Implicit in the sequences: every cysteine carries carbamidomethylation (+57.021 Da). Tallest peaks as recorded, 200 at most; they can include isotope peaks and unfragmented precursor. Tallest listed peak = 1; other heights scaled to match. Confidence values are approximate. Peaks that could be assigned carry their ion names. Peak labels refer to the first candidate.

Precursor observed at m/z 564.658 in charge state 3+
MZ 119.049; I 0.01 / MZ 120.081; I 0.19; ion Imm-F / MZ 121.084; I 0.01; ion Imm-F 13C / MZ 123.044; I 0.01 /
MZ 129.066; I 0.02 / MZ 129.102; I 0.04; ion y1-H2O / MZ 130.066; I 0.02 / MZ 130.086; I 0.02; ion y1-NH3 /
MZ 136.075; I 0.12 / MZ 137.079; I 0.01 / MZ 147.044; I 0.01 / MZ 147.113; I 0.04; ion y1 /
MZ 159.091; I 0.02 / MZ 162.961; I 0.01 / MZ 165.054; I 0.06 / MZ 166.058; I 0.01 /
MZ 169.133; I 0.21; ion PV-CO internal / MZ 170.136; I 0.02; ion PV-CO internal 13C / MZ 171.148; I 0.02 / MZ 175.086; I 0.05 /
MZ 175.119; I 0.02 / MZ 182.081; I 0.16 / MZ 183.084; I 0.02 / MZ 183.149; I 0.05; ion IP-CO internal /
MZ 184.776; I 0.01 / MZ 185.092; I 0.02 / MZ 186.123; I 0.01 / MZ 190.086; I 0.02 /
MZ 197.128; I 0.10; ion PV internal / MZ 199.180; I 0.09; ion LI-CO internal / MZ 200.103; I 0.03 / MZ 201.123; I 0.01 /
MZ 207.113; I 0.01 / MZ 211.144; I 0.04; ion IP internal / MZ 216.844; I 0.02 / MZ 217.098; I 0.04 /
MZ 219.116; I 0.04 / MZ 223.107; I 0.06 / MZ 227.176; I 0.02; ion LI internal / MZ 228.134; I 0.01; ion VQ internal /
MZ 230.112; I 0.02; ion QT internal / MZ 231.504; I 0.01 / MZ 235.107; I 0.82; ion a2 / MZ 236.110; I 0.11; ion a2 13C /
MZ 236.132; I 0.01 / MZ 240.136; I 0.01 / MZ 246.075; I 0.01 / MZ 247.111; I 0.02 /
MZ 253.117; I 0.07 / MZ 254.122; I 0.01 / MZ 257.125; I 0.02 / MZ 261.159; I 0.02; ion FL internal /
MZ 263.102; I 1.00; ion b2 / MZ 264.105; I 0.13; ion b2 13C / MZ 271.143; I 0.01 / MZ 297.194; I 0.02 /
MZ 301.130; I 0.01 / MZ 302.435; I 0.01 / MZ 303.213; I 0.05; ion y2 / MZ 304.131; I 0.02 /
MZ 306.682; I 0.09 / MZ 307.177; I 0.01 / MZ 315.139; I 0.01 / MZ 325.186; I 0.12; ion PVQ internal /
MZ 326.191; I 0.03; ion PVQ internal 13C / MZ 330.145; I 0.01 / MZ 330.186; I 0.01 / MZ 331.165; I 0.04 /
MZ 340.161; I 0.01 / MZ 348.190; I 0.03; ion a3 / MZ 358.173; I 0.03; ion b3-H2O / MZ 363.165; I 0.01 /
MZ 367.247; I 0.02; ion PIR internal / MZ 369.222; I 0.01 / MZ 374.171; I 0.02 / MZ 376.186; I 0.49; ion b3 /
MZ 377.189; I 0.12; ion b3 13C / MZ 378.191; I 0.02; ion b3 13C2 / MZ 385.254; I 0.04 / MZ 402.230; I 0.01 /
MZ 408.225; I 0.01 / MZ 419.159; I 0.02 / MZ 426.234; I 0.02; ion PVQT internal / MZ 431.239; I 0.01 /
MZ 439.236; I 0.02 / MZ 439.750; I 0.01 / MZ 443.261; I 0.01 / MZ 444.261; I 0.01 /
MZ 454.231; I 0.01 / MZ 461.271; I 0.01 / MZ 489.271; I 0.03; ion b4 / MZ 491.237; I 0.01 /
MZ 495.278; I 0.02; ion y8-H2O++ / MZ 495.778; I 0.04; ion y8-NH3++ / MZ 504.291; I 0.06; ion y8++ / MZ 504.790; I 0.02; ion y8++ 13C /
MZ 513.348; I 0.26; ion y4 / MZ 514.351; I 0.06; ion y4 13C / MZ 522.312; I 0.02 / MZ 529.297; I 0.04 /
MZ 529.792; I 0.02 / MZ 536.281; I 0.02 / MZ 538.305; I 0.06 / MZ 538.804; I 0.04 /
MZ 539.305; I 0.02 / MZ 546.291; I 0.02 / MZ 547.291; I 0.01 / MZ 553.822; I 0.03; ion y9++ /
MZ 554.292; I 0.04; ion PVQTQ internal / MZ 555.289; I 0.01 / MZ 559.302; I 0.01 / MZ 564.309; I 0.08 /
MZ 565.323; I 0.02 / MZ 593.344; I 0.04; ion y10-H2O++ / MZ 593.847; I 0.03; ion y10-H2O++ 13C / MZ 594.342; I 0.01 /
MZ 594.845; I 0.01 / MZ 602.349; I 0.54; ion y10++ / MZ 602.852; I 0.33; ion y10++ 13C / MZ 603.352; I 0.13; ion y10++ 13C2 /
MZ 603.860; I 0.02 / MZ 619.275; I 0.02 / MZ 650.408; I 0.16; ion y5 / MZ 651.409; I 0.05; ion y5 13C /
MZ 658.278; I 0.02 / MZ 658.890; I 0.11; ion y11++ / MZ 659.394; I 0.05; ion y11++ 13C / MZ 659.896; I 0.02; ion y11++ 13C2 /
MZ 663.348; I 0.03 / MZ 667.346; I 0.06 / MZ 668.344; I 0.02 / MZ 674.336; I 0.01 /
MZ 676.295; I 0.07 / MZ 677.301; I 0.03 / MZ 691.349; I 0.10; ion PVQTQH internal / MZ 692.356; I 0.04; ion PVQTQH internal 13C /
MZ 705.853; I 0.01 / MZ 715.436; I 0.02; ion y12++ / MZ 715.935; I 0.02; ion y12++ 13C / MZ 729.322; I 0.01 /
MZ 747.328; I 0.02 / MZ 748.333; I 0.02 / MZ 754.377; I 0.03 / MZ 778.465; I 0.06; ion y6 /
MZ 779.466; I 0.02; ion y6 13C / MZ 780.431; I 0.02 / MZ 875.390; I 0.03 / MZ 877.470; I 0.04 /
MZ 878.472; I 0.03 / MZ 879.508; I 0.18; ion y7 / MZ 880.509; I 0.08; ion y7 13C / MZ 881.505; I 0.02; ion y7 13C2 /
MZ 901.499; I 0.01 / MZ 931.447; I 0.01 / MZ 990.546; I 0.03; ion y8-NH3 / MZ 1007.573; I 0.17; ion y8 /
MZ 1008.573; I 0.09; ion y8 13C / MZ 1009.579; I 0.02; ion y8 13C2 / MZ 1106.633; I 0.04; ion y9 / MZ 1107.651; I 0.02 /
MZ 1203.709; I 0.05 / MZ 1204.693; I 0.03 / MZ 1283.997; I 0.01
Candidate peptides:
- DFLIPVQTQHPIRK	confident
Modified residues: none | Molecular formula: C78H126N22O20 | Calculated mass: 1690.9519 Da | Explained intensity: 73% | Protein match: Glucose-6-phosphate isomerase (GPI, P06744) | Protein positions: 405-418 | Protein's organism: Homo sapiens | Order not fixed by the main ion series: D1-F2, P11-I12

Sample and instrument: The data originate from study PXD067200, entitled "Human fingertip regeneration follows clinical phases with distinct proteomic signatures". Sample source (organism): Homo sapiens. Sample conditions: material: wound fluid; clinical group: fingertip amputation wound; treatment: silicone finger cap. The sample was digested using trypsin. The data come from Q Exactive HF.